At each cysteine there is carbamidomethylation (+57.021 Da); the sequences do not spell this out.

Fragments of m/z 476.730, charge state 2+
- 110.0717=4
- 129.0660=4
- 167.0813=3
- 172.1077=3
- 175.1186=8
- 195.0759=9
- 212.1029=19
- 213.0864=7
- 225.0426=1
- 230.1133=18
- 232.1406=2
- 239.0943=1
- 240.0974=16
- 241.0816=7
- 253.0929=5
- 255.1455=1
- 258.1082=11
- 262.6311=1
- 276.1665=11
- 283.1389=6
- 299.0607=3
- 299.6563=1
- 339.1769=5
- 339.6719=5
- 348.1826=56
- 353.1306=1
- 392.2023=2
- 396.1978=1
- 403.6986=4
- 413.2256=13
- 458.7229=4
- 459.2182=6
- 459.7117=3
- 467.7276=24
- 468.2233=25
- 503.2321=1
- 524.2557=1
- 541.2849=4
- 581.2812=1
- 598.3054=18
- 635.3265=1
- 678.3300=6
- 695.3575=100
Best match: QEPGQHTR
Reliability: 90%
Calculated mass: 951.4522 Da | Intensity explained: 82% | Bonds covered: 6 of 7
Marked peaks:
695.3575,y6
348.1826,y6²⁺
468.2233,prec-NH3²⁺
467.7276,prec-H2O²⁺
230.1133,a2
598.3054,y5
240.0974,b2-H2O
413.2256,y3
276.1665,y2
258.1082,b2
175.1186,y1
241.0816,b2-NH3
283.1389,int PGQ
678.3300,y6-NH3
339.1769,y6-H2O²⁺
339.6719,y6-NH3²⁺
541.2849,y4
110.0717,H immonium
403.6986,y7-H2O²⁺
524.2557,y4-NH3
581.2812,y5-NH3
299.6563,y5²⁺
396.1978,y3-NH3
262.6311,y4-NH3²⁺

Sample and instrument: Species of origin: Homo sapiens. Precursors were fragmented using HCD.